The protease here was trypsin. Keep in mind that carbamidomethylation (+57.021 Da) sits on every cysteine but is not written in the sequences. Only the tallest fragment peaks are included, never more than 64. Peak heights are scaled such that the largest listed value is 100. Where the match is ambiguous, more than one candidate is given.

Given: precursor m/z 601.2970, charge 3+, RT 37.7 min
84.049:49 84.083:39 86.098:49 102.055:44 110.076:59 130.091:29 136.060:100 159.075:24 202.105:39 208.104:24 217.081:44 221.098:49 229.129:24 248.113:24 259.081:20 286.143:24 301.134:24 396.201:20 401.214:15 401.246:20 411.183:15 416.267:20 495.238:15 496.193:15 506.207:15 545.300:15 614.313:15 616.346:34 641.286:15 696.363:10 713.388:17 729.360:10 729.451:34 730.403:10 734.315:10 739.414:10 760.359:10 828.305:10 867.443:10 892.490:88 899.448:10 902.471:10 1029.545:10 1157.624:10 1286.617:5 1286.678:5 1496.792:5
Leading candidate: ASEVEEQHYLAELQR
Conf.: almost certain, 99%
Mods: none | Theoretical neutral mass: 1800.8642 Da | Bonds covered: 9 of 14 | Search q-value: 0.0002 | Measured neutral mass: 1800.869 Da
Peak assignments: {"imm. L/I": 86.098, "imm. E": 102.055, "b2": 159.075, "y2-NH3": 286.143, "y3": 416.267, "y4": 545.300, "y5": 616.346, "y6": 729.451, "y7": 892.490, "y8": 1029.545, "y9": 1157.624, "y10": 1286.678, "y12-H2O": 1496.792}